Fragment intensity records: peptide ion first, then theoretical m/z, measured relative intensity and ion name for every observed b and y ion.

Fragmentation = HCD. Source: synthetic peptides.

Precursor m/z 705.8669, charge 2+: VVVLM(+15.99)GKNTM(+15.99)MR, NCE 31
175.1190 38 y1
199.1441 100 b2
298.2125 78 b3
411.2966 14 b4
500.7223 16 y8++
554.2425 10 y4
557.2643 50 y9++
606.7985 67 y10++
656.3327 19 y11++
668.2855 29 y5
796.3804 9 y6
853.4019 60 y7
1000.4373 26 y8
1113.5214 24 y9
1212.5897 14 y10

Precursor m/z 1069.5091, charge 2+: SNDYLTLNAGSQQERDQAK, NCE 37
147.1128 6 y1
202.0822 25 b2
218.1499 4 y2
317.1092 100 b3
480.1725 19 b4
593.2566 5 b5
617.3365 13 y5
746.3792 6 y6
807.3883 4 b7
874.4377 7 y7
1002.4963 5 y8
1089.5283 11 y9
1146.5498 30 y10
1217.5869 27 y11
1331.6299 43 y12
1444.7139 21 y13
1545.7616 27 y14
1658.8456 9 y15

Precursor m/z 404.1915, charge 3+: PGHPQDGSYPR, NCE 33
136.5895 4 y2++
146.5739 5 b3++
155.0815 3 b2
175.1190 32 y1
218.1212 5 y3++
259.1295 19 b5++
272.1717 89 y2
292.1404 90 b3
316.6430 17 b6++
345.1537 3 b7++
389.1932 9 b4
435.2350 37 y3
460.2170 26 y8++
517.2518 8 b5
522.2671 36 y4
557.2573 5 y10++
579.2885 100 y5
689.3002 3 b7
694.3155 93 y6
776.3322 7 b8
822.3741 37 y7
919.4268 36 y8

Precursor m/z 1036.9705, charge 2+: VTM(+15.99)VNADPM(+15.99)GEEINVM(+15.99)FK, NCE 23
147.1128 3 y1
294.1812 13 y2
348.1588 24 b3
441.2166 38 y3
447.2272 28 b4
540.2850 11 y4
561.2701 20 b5
615.2807 13 y10++
632.3073 36 b6
654.3279 32 y5
663.8071 4 y11++
747.3342 90 b7
767.4120 10 y6
813.8605 3 y14++
863.3948 7 y15++
896.4546 12 y7
936.9125 24 y16++
987.4363 7 y17++
991.4223 8 b9
1025.4972 3 y8
1048.4438 2 b10
1082.5187 12 y9
1177.4863 7 b11
1229.5541 2 y10
1306.5289 5 b12
1326.6068 100 y11
1419.6130 9 b13
1441.6338 28 y12
1512.6709 13 y13
1626.7139 12 y14
1632.7244 7 b15
1725.7822 4 y15

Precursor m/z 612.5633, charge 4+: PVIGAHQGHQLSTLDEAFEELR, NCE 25
175.1190 2 y1
197.1284 3 b2
288.2030 3 y2
347.1819 6 y5++
382.7005 2 y6++
417.2456 5 y3
442.9019 1 b13+++
513.2674 3 b10++
518.9390 10 b15+++
546.2882 17 y4
561.9531 9 b16+++
569.8094 4 b11++
585.6322 2 b17+++
613.3254 100 b12++
663.8493 4 b13++
693.3566 19 y5
720.3913 3 b14++
764.3937 8 y6
777.9048 12 b15++
842.4261 13 b16++
877.9446 11 b17++
893.4363 2 y7
1008.4633 3 y8

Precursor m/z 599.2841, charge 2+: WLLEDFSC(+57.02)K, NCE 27
147.1128 2 y1
300.1707 34 b2
307.1435 6 y2
394.1755 7 y3
413.2547 3 b3
449.7024 2 y7++
506.2444 1 y8++
541.2439 11 y4
656.2708 14 y5
785.3134 29 y6
898.3975 100 y7
1011.4816 21 y8
1051.4553 1 b8

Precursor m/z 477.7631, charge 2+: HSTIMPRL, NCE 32
132.1019 7 y1
225.0982 40 b2
326.1459 2 b3
385.2558 9 y3
412.2158 18 b7++
439.2299 3 b4
516.2963 15 y4
629.3803 16 y5
730.4280 54 y6
817.4600 100 y7

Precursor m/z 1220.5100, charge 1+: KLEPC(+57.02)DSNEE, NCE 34
242.1863 2 b2
371.2289 13 b3
391.1460 1 y3
468.2816 2 b4
478.1780 1 y4
593.2050 2 y5
628.3123 8 b5
743.3392 27 b6
753.2356 4 y6
830.3713 7 b7
850.2883 100 y7
944.4142 7 b8
979.3309 4 y8
1073.4568 10 b9
1092.4150 1 y9

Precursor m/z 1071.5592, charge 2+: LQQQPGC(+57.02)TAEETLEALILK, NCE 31
147.1128 8 y1
242.1499 85 b2
260.1969 19 y2
370.2085 66 b3
373.2809 16 y3
486.3650 12 y4
498.2671 40 b4
557.4021 18 y5
652.3413 2 b6
686.4447 12 y6
799.5287 9 y7
812.3719 3 b7
822.9293 46 y15++
886.9586 2 y16++
900.5764 15 y8
1029.6190 12 y9
1158.6616 16 y10
1229.6987 17 y11
1330.7465 19 y12
1490.7771 5 y13
1547.7986 6 y14
1644.8513 100 y15

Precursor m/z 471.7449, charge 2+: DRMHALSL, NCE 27
110.0706 1 imm H
132.1019 18 y1
219.1339 49 y2
270.6210 38 b4++
272.1353 2 b2
306.1396 100 b5++
332.2180 4 y3
362.6816 47 b6++
403.1758 3 b3
403.2551 2 y4
406.1976 62 b7++
414.2314 4 y7++
540.2347 42 b4
611.2719 83 b5
724.3559 48 b6
811.3879 7 b7

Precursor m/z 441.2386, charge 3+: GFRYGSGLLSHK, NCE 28
147.1128 7 y1
181.1028 1 b3++
186.1055 1 y3++
205.0972 2 b2
242.6475 20 y4++
284.1717 18 y2
291.1452 1 b5++
299.1896 10 y5++
327.7003 15 y6++
334.6612 5 b6++
361.1983 8 b3
363.1719 8 b7++
371.2037 63 y3
399.7271 2 y8++
419.7140 4 b8++
476.2560 1 b9++
481.2587 1 y9++
484.2878 100 y4
519.7720 1 b10++
524.2616 4 b4
559.3093 17 y10++
581.2831 14 b5
588.3015 3 b11++
632.8435 2 y11++
654.3933 20 y6
668.3151 16 b6
725.3365 89 b7
741.4254 4 y7
798.4468 2 y8
838.4206 34 b8
951.5047 1 b9
1038.5367 2 b10

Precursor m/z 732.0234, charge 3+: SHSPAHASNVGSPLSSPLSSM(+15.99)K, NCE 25
147.1128 4 y1
225.0982 45 b2
294.1482 2 y2
309.1432 4 b6++
312.1302 16 b3
339.6782 4 y6++
344.6617 6 b7++
381.1802 5 y3
383.1942 1 y7++
388.1777 7 b8++
445.1992 34 b9++
468.2122 8 y4
480.2201 3 b5
494.7334 56 b10++
523.2441 38 b11++
531.7786 100 y10++
566.7601 82 b12++
575.2946 13 y11++
581.2963 2 y5
603.8054 2 y12++
615.2865 11 b13++
617.2791 4 b6
653.3396 1 y13++
671.8286 23 b14++
678.3491 30 y6
688.3162 4 b7
710.3610 2 y14++
715.3445 13 b15++
758.8606 4 b16++
765.3811 19 y7
775.3482 3 b8
852.4131 34 y8
857.9250 2 y17++
863.9290 2 b18++
889.3911 4 b9
907.4450 1 b19++
941.9700 8 y19++
965.4972 9 y9
985.4860 13 y20++
988.4595 6 b10
1045.4810 8 b11
1062.5499 43 y10
1132.5131 24 b12
1149.5820 7 y11
1206.6035 22 y12
1305.6719 2 y13
1506.7468 1 y15

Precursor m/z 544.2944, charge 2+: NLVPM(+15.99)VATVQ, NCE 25
147.0764 100 y1
228.1343 28 b2
246.1448 19 y2
327.2027 33 b3
347.1925 4 y3
418.2296 6 y4
670.3593 6 b6
741.3964 4 b7
761.3862 38 y7
842.4440 8 b8
860.4546 9 y8
941.5125 25 b9